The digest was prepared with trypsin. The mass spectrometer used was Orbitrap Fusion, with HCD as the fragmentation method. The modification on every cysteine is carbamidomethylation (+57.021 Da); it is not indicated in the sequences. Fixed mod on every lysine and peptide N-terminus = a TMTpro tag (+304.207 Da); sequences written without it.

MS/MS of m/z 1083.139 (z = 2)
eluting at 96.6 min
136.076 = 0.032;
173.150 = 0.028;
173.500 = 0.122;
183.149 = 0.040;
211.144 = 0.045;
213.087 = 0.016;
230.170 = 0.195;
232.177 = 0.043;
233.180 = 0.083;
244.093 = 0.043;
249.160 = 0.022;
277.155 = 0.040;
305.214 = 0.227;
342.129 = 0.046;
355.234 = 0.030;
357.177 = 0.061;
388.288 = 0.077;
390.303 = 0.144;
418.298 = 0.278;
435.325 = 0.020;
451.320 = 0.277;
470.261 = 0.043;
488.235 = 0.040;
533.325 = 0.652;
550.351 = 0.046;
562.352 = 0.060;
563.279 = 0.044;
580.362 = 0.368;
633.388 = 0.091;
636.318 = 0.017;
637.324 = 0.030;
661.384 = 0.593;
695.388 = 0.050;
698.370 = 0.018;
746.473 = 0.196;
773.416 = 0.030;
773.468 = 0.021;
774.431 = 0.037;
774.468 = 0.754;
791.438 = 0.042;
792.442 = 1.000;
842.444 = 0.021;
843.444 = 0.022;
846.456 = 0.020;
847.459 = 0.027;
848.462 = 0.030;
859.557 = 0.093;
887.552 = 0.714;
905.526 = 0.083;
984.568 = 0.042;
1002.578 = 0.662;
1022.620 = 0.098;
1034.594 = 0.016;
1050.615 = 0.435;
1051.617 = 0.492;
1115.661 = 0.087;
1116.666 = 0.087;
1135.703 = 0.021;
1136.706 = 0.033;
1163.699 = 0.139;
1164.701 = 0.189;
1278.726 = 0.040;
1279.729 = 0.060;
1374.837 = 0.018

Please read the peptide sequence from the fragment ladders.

The precursor appears at m/z 1083.139 with charge 2+; its neutral mass is 2164.263 Da.

Reading from the C-terminal end, the y series starts at water plus a proton (19.018):
y1 451.320: +432.302 = K(+304.21)
y2 580.362: +129.042 = E
y3 695.388: +115.026 = D
y4 792.442: +97.054 = P
y5 905.526: +113.084 = L/I
y6 1002.578: +97.052 = P
y7 1115.661: +113.083 = L/I
y8 1278.726: +163.065 = Y
How far from the last y ion to MH+? 886.54 = unidentified residues

b ladder as read from the N-terminus, with a proton (1.007) as the base:
b1 418.298: +417.291 = L/I with the terminal +304.21
b2 533.325: +115.027 = D
b3 661.384: +128.059 = Q
b4 774.468: +113.084 = L/I
b5 887.552: +113.084 = L/I
b6 1050.615: +163.063 = Y
b7 1163.699: +113.084 = L/I

The peptide assignment is LDQLIYIPLPDEK, for which the calculated mass is 2164.264 Da. These steps cannot tell L from I.

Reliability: high, 99%
Labelled peaks: Y immonium = 136.076, int IP-CO = 183.149, int IP = 211.144, int PD = 213.087, int DQ = 244.093, int IY-CO = 249.160, int IY = 277.155, cleaved tag = 305.214, int PDE = 342.129, int QLI = 355.234, int DQL = 357.177, a1 = 390.303, b1 = 418.298, y1 = 451.320, int DQLI = 470.261, b2 = 533.325, y2-H2O = 562.352, y2 = 580.362, a3 = 633.388, b3 = 661.384, y3 = 695.388, a4 = 746.473, y4-H2O = 774.431, b4 = 774.468, y4 = 792.442, a5 = 859.557, b5 = 887.552, y5 = 905.526, y6-H2O = 984.568, y6 = 1002.578, a6 = 1022.620, b6 = 1050.615, b6 isotope = 1051.617, y7 = 1115.661, y7 isotope = 1116.666, a7 = 1135.703, b7 = 1163.699, b7 isotope = 1164.701, y8 = 1278.726, y8 isotope = 1279.729